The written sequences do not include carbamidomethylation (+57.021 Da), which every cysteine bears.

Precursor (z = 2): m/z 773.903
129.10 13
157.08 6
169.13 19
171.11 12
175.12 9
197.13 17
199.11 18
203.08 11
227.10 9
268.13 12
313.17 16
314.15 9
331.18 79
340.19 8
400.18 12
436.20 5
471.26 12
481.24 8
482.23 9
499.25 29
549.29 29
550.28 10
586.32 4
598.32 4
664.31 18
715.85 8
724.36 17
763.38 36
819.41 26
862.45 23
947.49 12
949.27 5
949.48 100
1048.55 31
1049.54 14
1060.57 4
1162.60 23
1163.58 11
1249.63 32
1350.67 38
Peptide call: VPTSNVSVVDLTCR
Estimated confidence: 0.99
Next best: none found
PTMs: only the fixed ones; Molecular formula: C64H111N19O23S; Bonds covered: 12 of 13; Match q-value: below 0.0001; Order not fixed by the main ion series: T12-C13
Fragment ions: 175.12: y_1; 436.20: y_3; 549.29: y_4; 664.31: y_5; 763.38: y_6; 862.45: y_7; 949.48: y_8; 1048.55: y_9; 1162.60: y_10; 1249.63: y_11; 1350.67: y_12; 724.36: y_13(2+); 197.13: b_2; 499.25: b_5; 598.32: b_6; 715.85: y_13-NH3(2+); 481.24: b_5-H2O; 482.23: b_5-NH3; 169.13: a_2; 471.26: a_5; 171.11: int PT-CO; 199.11: int PT; 400.18: int PTSN

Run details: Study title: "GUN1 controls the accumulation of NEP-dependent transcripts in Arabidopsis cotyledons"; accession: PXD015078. Sample source (organism): Arabidopsis thaliana. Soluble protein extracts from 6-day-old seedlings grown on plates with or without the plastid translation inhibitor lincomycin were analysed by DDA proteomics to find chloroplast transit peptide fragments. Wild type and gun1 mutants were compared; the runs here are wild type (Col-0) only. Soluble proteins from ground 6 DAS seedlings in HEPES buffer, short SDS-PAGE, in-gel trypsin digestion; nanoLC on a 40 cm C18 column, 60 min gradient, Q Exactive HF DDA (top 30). The sample: strain: Col-0; genotype: wild type; material: seedlings (cotyledons); treatment: none (no lincomycin); time: 6 days after sowing; extract: soluble protein fraction. The peptides result from digestion with trypsin.